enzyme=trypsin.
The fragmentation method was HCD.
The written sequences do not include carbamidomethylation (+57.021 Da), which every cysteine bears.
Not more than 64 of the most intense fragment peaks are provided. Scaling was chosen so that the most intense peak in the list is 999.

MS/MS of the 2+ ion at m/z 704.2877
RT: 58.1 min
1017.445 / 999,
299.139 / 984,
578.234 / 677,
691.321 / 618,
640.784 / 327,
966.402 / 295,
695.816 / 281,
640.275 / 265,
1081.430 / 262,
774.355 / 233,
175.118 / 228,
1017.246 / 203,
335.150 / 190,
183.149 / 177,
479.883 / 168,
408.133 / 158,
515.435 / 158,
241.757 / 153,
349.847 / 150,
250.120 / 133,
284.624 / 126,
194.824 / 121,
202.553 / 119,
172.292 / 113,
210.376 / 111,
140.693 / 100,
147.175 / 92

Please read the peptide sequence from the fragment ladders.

With a charge of 2+, the precursor at m/z 704.2877 amounts to 1406.561 Da as a neutral molecule.

y series, read from the C-terminus, beginning at water plus a proton (19.018):
y1 175.118: +156.100 = R
y2 335.150: +160.032 = C(+57.02)
y4 578.234: +243.084 = a gap (could be D + Q, or E + N, or G + W, in either order)
y5 691.321: +113.087 = L/I
y7 966.402: +275.081 = a gap (could be M(+15.99) + Q, in either order)
y8 1081.430: +115.028 = D
Spacing between the final y ion and MH+: 326.14 = a gap consistent with Y + Y

Result: <326.14>D<275.081>L<243.084>CR, incomplete where a mass is shown. I and L are not distinguished.

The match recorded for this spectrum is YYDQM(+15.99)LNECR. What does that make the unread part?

The gap of 326.14 is YY, calculated 326.127.
The gap of 275.081 is QM(+15.99), calculated 275.094.
The gap of 243.084 is NE, calculated 243.086.
The whole peptide comes to 1406.559 Da, against 1406.561 measured.

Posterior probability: 99%
Fragment annotation:
m/z 175.118: y1
m/z 335.150: y2
m/z 578.234: y4
m/z 691.321: y5
m/z 966.402: y7
m/z 1081.430: y8
m/z 774.355: y6-CH4SO
m/z 1017.445: y8-CH4SO
m/z 299.139: a2